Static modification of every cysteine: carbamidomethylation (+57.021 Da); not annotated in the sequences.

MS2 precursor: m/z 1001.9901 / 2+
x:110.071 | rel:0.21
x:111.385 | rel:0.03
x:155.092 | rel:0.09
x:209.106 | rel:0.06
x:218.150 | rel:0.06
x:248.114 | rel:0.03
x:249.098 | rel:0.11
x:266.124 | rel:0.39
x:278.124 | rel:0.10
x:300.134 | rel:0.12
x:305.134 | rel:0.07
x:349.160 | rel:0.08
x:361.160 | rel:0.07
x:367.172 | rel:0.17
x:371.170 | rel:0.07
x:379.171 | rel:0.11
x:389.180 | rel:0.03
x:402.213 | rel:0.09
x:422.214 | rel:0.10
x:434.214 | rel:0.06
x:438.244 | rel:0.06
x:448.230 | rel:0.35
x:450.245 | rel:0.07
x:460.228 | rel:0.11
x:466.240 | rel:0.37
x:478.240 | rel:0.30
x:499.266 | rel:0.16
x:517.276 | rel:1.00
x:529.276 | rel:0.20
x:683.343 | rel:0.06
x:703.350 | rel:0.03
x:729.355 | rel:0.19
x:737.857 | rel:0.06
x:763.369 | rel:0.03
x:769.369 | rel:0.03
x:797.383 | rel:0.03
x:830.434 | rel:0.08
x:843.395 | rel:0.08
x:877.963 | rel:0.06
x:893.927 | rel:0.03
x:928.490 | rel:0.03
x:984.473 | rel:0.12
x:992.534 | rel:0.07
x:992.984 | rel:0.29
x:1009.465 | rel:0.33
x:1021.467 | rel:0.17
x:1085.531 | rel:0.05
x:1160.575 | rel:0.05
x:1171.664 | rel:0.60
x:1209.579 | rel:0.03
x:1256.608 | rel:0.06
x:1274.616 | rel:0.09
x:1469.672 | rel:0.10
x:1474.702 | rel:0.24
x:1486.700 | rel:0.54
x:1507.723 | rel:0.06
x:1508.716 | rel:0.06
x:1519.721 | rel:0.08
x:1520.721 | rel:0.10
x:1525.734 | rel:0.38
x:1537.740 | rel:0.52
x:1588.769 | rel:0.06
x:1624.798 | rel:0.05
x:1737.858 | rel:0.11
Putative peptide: unidentified
Measured neutral mass: 2001.966 Da

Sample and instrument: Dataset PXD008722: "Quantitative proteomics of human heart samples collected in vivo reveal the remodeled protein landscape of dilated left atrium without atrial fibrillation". Sampled organism(s): Homo sapiens. Experimental condition: material: right atrium biopsy; clinical group: mitral valve regurgitation; fraction: 4. Cleavage enzyme: trypsin. Instrument used: Q Exactive. Fragmentation used: HCD.